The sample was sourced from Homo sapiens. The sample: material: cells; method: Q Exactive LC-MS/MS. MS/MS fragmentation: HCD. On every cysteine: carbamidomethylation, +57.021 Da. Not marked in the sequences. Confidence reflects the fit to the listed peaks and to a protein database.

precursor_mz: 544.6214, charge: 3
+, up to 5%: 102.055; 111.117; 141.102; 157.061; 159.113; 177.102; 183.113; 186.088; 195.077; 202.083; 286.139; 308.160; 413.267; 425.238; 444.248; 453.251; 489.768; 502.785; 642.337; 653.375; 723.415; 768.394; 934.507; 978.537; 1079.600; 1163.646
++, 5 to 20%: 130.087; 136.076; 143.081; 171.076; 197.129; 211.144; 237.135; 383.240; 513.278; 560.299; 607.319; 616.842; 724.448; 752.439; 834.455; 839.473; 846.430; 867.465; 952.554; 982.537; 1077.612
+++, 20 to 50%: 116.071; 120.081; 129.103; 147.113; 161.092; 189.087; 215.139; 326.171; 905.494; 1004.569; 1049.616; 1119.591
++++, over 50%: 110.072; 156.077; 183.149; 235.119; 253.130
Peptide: TSNPIDVAARPGTVPH [very strong, 98%]
Mods: none | Calculated mass: 1630.8427 Da | Mass error: -0.2 ppm | Share of listed intensity explained: 63% | Neutral mass: 1630.842 Da
Annotated peaks: y1 at 156.077, y2 at 253.130, y6 at 607.319, y8 at 834.455, y9 at 905.494, y10 at 1004.569, y10^2+ at 502.785, y11 at 1119.591, y11^2+ at 560.299, y12^2+ at 616.842, b2 at 189.087, b10^2+ at 513.278, y2-H2O at 235.119, y9-H2O^2+ at 444.248, b2-H2O at 171.076, a2 at 161.092, int AA at 143.081, int PI-CO at 183.149, int VP at 197.129, int SN at 202.083, int PI at 211.144, int DVA at 286.139, int PID at 326.171, int PIDV at 425.238, H immonium at 110.072